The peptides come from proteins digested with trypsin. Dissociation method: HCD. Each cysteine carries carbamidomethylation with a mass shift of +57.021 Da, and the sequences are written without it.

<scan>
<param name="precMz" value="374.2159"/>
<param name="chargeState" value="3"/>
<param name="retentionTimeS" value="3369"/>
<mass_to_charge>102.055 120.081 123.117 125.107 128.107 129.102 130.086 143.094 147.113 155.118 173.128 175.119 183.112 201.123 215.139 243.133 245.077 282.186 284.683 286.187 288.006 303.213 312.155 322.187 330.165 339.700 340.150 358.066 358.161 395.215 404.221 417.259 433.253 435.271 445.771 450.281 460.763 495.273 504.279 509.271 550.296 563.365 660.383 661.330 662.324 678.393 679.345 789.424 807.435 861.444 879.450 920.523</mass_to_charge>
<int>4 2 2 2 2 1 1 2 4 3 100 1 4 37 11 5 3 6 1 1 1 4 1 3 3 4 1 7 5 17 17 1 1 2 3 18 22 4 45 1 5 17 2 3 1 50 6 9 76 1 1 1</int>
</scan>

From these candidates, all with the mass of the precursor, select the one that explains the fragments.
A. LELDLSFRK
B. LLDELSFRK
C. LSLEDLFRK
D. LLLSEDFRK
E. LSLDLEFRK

Answer: C, LSLEDLFRK. Match counts for b and y ions: 5 for A, 4 for B, 13 for C, 4 for D and 9 for E.

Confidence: confident
Assigned peaks:
147.113,y1 +K
303.213,y2 +R
450.281,y3 +F
563.365,y4 +L
282.186,y4++
678.393,y5 +D
339.700,y5++
807.435,y6 +E
404.221,y6++
920.523,y7 +L
460.763,y7++
504.279,y8++ +S
201.123,b2 +LS
129.102,y1-H2O
130.086,y1-NH3
286.187,y2-NH3
433.253,y3-NH3
660.383,y5-H2O
789.424,y6-H2O
395.215,y6-H2O++
495.273,y8-H2O++
183.112,b2-H2O
173.128,a2
215.139,int. LE-CO
243.133,int. LE
245.077,int. ED
312.155,int. SLE-H2O
330.165,int. SLE
340.150,int. LED-H2O
358.161,int. LED
417.259,int. LFR
102.055,Imm-E
120.081,Imm-F